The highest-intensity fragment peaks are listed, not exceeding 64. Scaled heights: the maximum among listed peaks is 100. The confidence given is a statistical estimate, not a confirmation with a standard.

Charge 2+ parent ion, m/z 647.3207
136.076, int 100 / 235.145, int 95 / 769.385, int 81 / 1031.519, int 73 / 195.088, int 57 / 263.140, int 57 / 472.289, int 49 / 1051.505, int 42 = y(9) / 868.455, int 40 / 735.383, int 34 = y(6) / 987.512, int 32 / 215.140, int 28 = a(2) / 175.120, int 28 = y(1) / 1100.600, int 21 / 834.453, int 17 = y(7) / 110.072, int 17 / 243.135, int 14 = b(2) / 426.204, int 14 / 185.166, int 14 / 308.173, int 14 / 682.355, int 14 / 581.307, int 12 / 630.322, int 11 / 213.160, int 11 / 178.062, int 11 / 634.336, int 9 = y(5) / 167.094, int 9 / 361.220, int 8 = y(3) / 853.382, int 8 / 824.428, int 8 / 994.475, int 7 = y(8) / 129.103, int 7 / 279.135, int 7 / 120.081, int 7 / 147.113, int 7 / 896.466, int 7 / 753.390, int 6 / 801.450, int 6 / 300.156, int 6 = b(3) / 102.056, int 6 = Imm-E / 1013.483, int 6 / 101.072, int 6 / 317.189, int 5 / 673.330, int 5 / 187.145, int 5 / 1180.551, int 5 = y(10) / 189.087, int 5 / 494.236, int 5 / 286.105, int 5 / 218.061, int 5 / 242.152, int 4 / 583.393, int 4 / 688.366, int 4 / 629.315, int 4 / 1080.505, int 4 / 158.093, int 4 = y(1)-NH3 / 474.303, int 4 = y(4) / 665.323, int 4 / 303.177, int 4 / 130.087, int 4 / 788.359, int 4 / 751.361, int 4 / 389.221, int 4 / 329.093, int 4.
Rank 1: LEGC[+57.0215]VTC[+57.0215]LSVR
Confidence: 0.99
Mods: carbamidomethylation on C4 and carbamidomethylation on C7
Mass error: +4.0 ppm
Bond coverage: 9 of 10
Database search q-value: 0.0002
Species: Streptomyces rimosus
Precursor neutral mass: 1292.627 Da
Order not shown by the fragments: S9-V10

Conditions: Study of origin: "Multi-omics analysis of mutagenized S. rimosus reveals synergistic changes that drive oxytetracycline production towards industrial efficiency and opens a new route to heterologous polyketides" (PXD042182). The sample was taken from Streptomyces rimosus subsp. rimosus. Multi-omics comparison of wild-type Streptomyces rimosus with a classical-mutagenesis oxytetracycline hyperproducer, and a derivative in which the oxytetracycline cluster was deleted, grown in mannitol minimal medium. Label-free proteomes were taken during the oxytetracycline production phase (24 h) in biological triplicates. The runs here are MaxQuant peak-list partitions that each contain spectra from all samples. The sample: material: cells. The proteins were cleaved with trypsin. Spectra were acquired on Q Exactive HF. Where isotope peaks gave a fragment's charge, it was converted to its singly charged m/z.